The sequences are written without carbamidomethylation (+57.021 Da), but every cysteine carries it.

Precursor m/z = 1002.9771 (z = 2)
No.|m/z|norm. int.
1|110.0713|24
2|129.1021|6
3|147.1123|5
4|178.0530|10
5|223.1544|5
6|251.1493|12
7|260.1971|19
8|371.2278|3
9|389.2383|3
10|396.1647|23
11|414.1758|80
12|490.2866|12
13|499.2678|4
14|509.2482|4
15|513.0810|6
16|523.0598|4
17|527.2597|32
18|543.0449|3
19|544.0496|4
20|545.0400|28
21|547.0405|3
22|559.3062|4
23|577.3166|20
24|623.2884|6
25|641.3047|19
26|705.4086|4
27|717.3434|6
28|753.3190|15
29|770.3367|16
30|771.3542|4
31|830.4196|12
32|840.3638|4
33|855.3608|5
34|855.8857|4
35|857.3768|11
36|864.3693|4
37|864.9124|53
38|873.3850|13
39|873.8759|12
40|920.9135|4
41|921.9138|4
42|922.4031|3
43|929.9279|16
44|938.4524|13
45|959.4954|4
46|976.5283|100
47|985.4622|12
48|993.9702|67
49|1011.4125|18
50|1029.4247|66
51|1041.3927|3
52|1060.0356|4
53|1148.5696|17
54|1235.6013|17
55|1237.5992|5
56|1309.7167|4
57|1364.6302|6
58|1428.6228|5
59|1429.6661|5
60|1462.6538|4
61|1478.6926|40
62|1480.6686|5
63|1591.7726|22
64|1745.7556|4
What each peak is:
ion	m/z
y_1	147.1123
y_2	260.1971
y_3	389.2383
y_4	490.2866
y_5	577.3166
y_6	705.4086
y_9	976.5283
y_11	1148.5696
y_12	1235.6013
y_13	1364.6302
y_14	1478.6926
y_15	1591.7726
y_16 2+	864.9124
y_17 2+	938.4524
b_3	414.1758
b_4	527.2597
b_5	641.3047
b_6	770.3367
b_7	857.3768
b_9	1029.4247
b_13	1428.6228
b_16	1745.7556
b_16 2+	873.3850
b_17 2+	929.9279
y_1-H2O	129.1021
y_3-H2O	371.2278
y_5-H2O	559.3062
y_9-NH3	959.4954
b_3-H2O	396.1647
b_4-H2O	509.2482
b_5-H2O	623.2884
b_6-NH3	753.3190
b_9-H2O	1011.4125
b_16-H2O 2+	864.3693
b_17-H2O 2+	920.9135
a_4	499.2678
precursor-H2O 2+	993.9702
internal HL-CO	223.1544
internal HL	251.1493
imm(H)	110.0713
Shortlist:
1) EFHLNESGDPSSKSTEIK, confident, 99%
Modified residues: none
Formula: C85H133N23O33
Share of listed intensity explained: 84%
Bond coverage: 14 of 17
Organism: Homo sapiens

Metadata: The sample material stems from Homo sapiens. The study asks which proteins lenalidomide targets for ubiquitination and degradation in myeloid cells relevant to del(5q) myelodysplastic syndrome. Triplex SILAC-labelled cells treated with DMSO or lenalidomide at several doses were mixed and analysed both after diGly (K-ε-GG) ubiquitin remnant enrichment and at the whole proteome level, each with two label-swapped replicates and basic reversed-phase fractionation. Sample conditions: extract: whole proteome; method: triplex SILAC (light/medium/heavy), basic reversed-phase fractionation, Q Exactive; silac mix: light lenalidomide 1 uM, medium lenalidomide 10 uM, heavy DMSO; fraction: 13. Proteolysis: trypsin. Spectra were acquired by HCD fragmentation.